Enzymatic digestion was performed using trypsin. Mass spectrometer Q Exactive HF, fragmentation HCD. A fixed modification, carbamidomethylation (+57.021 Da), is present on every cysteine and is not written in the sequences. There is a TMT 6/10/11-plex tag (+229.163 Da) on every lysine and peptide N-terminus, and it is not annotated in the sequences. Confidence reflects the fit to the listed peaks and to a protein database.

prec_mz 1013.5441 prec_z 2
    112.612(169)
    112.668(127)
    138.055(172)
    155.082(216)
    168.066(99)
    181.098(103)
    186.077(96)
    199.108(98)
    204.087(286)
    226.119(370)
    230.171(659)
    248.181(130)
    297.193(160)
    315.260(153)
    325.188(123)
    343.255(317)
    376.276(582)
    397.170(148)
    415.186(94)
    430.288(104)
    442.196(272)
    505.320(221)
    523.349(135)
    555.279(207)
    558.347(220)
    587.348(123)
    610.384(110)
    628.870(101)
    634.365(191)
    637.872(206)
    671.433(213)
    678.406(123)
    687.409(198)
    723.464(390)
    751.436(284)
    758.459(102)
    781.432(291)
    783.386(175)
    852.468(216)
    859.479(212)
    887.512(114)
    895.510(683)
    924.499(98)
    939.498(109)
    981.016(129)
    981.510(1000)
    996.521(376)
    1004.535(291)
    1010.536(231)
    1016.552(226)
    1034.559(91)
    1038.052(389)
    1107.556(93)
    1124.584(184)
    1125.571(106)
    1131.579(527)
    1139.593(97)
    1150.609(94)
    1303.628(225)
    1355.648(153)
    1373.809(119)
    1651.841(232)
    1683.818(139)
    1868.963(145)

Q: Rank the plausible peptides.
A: ISQLSEEN[Deamidated]GDLSFK (near certain)

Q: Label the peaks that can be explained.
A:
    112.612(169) unknown
    112.668(127) unknown
    138.055(172) unknown
    155.082(216) unknown
    168.066(99) unknown
    181.098(103) unknown
    186.077(96) unknown
    199.108(98) unknown
    204.087(286) unknown
    226.119(370) unknown
    230.171(659) tag ion
    248.181(130) unknown
    297.193(160) unknown
    315.260(153) a1
    325.188(123) unknown
    343.255(317) b1
    376.276(582) y1
    397.170(148) unknown
    415.186(94) unknown
    430.288(104) b2
    442.196(272) unknown
    505.320(221) unknown
    523.349(135) y2
    555.279(207) unknown
    558.347(220) b3
    587.348(123) unknown
    610.384(110) y3
    628.870(101) unknown
    634.365(191) unknown
    637.872(206) unknown
    671.433(213) b4
    678.406(123) unknown
    687.409(198) unknown
    723.464(390) y4
    751.436(284) unknown
    758.459(102) b5
    781.432(291) unknown
    783.386(175) unknown
    852.468(216) unknown
    859.479(212) unknown
    887.512(114) b6
    895.510(683) y6
    924.499(98) unknown
    939.498(109) unknown
    981.016(129) unknown
    981.510(1000) unknown
    996.521(376) unknown
    1004.535(291) parent-H2O²⁺
    1010.536(231) y7
    1016.552(226) b7
    1034.559(91) unknown
    1038.052(389) unknown
    1107.556(93) unknown
    1124.584(184) unknown
    1125.571(106) unknown
    1131.579(527) b8
    1139.593(97) y8
    1150.609(94) unknown
    1303.628(225) b10
    1355.648(153) y10
    1373.809(119) unknown
    1651.841(232) unknown
    1683.818(139) y13
    1868.963(145) unknown

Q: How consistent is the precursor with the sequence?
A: theoretical_mz=1013.5409; error=+3.2 ppm.

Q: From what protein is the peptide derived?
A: Nuclear mitotic apparatus protein 1 (Numa1, F1LW91), residues 311 to 324.

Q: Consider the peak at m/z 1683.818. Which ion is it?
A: Identity of m/z 1683.818: y13 - the last 13 residues (SQLSEENGDLSFK), charge 1+.

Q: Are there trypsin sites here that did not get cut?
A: No missed cleavages.